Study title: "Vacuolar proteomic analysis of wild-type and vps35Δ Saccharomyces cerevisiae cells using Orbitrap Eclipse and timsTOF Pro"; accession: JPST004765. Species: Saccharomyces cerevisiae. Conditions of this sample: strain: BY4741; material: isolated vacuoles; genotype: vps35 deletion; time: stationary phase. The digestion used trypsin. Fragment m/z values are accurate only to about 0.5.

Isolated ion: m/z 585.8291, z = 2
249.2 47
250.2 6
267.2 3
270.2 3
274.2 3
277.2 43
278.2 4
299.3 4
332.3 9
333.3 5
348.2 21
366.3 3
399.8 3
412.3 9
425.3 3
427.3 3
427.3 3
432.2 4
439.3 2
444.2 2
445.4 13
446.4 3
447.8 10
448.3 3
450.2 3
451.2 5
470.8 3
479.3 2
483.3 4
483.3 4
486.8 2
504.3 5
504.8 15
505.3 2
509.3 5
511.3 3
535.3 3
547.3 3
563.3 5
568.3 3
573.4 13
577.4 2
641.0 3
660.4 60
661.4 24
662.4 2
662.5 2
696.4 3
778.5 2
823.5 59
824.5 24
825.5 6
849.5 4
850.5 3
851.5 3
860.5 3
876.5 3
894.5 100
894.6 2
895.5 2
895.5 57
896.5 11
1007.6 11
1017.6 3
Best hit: YLAYSQLK[Carbamidomethyl]K, probability 70%; else something unlisted, probability 30%
Labelled peaks:
249.2 47 a2
250.2 6 ?
267.2 3 ?
270.2 3 ?
274.2 3 ?
277.2 43 b2
278.2 4 ?
299.3 4 ?
332.3 9 y2
333.3 5 ?
348.2 21 b3
366.3 3 ?
399.8 3 ?
412.3 9 y6^2
425.3 3 ?
427.3 3 y3-H2O
427.3 3 ?
432.2 4 ?
439.3 2 ?
444.2 2 ?
445.4 13 y3
446.4 3 y3 iso1
447.8 10 y7^2
448.3 3 ?
450.2 3 ?
451.2 5 ?
470.8 3 ?
479.3 2 ?
483.3 4 a4
483.3 4 ?
486.8 2 ?
504.3 5 ?
504.8 15 ?
505.3 2 ?
509.3 5 ?
511.3 3 b4
535.3 3 ?
547.3 3 ?
563.3 5 ?
568.3 3 ?
573.4 13 y4
577.4 2 ?
641.0 3 ?
660.4 60 y5
661.4 24 y5 iso1
662.4 2 ?
662.5 2 ?
696.4 3 ?
778.5 2 ?
823.5 59 y6
824.5 24 y6 iso1
825.5 6 ?
849.5 4 ?
850.5 3 ?
851.5 3 ?
860.5 3 ?
876.5 3 y7-H2O
894.5 100 y7
894.6 2 ?
895.5 2 ?
895.5 57 ?
896.5 11 ?
1007.6 11 y8
1017.6 3 ?